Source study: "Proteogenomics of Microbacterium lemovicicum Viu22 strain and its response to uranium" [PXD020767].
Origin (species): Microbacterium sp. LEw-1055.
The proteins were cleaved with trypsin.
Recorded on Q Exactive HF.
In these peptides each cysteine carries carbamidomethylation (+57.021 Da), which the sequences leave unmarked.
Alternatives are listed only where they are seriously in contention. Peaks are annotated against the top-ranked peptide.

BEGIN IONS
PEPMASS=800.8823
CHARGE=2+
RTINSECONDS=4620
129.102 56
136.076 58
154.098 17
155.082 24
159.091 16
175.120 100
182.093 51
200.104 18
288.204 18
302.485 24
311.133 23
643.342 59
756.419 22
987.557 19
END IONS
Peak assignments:
175.120	y1
288.204	y2
643.342	y5
756.419	y6
200.104	b2
182.093	b2-H2O
311.133	b3-NH3
159.091	W immonium
Candidate sequences:
* QAQSWEDLPEEIR (prob. 0.90)
PTMs: none
Formula: C69H105N19O25
Precursor error: -1.8 ppm
Share of listed intensity explained: 61%
Bonds covered: 5 of 12
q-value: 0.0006
Stretches of unproven order: Q1-A2, Q3-D7, P9-E11